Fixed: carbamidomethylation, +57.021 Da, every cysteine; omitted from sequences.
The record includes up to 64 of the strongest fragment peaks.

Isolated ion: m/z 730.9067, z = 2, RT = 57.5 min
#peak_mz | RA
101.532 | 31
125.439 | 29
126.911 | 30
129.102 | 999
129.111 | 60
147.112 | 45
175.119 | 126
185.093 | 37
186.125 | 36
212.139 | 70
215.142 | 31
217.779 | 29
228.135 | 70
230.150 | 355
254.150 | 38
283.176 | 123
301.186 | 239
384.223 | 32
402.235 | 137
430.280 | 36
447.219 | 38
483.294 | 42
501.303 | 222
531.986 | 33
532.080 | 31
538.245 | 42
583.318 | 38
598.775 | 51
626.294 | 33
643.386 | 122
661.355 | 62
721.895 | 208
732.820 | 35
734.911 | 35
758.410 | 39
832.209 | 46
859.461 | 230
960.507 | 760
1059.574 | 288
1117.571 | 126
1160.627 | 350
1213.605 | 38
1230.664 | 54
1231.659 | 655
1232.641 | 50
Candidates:
1) TKATVTTDNVAALR [99%]
PTMs: none
Monoisotopic mass: 1459.7995 Da
Species: Escherichia coli
Observed mass: 1459.799 Da
Order not fixed by the main ion series: T1-K2, N9-V10, A11-L13
Ions assigned: [(175.119, "y1+"), (212.139, "b2-H2O+"), (230.150, "b2+"), (283.176, "b3-H2O+"), (301.186, "b3+"), (384.223, "b4-H2O+"), (402.235, "b4+"), (430.280, "y4+"), (483.294, "b5-H2O+"), (501.303, "b5+"), (643.386, "y6+"), (721.895, "precursor-H2O++"), (758.410, "y7+"), (859.461, "y8+"), (960.507, "y9+"), (1059.574, "y10+"), (1160.627, "y11+"), (1231.659, "y12+")]

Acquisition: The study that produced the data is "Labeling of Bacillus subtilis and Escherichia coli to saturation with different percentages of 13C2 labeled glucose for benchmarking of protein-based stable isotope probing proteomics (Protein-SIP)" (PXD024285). Species in the dataset: Escherichia coli and Bacillus subtilis subsp. subtilis 6051-HGW. Sample conditions: strain: K12; material: cells; medium: M9 minimal medium with glucose; treatment: glucose-2-13C labeling; dose: 0% 13C2 glucose (natural abundance). Digestion was done with trypsin. Fragmentation was carried out by HCD, with Q Exactive Plus as the instrument.